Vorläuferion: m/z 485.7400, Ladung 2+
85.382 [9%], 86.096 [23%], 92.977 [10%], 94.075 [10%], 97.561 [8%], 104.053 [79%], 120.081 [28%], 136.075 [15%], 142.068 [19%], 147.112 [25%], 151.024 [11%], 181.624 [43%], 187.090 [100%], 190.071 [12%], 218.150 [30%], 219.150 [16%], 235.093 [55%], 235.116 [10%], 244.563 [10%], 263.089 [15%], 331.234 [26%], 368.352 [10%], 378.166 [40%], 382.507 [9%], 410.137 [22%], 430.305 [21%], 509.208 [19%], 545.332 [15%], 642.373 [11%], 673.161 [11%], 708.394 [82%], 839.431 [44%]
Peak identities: {"147.112": "y1 +K", "218.150": "y2 +A", "331.234": "y3 +I", "430.305": "y4 +V", "545.332": "y5 +D", "708.394": "y6 +Y", "839.431": "y7 +M", "263.089": "b2 +MM", "235.093": "a2", "378.166": "int. YDV", "410.137": "int. MYD", "509.208": "int. MYDV", "86.096": "imm(L/I)", "104.053": "imm(M)", "136.075": "imm(Y)"}
Putative IDs:
1) MMYDVIAK 99%
Mods: none
Chemical formula: C43H71N9O12S2
Precursor error: -0.9 ppm
Cleavages seen: 7 of 7
Measured neutral mass: 969.465 Da
Order not fixed by the main ion series: none

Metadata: The sample was prepared from Arabidopsis thaliana. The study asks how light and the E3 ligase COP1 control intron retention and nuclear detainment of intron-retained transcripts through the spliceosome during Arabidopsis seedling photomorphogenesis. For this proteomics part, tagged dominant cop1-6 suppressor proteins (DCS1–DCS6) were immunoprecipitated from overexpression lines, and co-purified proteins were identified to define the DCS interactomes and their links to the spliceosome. Protein digestion was performed with trypsin. Data were collected with HCD fragmentation on Orbitrap Fusion.